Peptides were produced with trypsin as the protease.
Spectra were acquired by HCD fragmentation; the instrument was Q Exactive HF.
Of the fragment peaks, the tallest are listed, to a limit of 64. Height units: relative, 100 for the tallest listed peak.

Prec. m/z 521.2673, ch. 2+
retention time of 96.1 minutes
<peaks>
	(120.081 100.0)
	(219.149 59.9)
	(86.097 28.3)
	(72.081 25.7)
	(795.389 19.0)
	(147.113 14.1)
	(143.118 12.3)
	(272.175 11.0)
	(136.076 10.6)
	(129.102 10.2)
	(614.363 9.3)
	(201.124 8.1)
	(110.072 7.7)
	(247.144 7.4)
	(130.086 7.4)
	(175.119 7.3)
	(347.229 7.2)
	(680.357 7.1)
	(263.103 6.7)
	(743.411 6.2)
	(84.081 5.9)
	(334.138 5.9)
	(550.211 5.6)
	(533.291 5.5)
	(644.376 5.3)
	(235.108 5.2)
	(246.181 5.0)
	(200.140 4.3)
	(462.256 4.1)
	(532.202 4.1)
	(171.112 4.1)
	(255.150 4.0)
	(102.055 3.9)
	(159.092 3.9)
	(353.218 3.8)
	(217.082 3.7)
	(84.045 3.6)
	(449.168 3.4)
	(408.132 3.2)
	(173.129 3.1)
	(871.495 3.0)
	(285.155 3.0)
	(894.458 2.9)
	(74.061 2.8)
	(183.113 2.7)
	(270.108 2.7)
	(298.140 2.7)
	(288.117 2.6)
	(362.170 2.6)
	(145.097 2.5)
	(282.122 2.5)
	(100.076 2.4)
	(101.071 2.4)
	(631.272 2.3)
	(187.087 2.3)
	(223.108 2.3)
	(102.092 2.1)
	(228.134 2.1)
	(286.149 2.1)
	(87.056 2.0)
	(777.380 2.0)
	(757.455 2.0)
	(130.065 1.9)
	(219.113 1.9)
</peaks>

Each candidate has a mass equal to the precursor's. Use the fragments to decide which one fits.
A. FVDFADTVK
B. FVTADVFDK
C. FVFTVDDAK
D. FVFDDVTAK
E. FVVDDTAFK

Option A.

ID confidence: 99%
Fragment assignments:
120.081: F immonium
219.149: a2
72.081: V immonium
795.389: y7
147.113: y1
129.102: y1-H2O
201.124: TV internal
247.144: b2
130.086: y1-NH3
347.229: y3
680.357: y6
263.103: DF internal
84.081: K-NH3 immonium
334.138: DFA internal
533.291: y5
235.108: DF-CO internal
246.181: y2
462.256: y4
217.082: DT internal
449.168: DFAD internal
173.129: TV-CO internal
894.458: y8
74.061: T immonium
183.113: TV-H2O internal
270.108: ADT-H2O internal
288.117: ADT internal
362.170: b3
777.380: y7-H2O
219.113: FA internal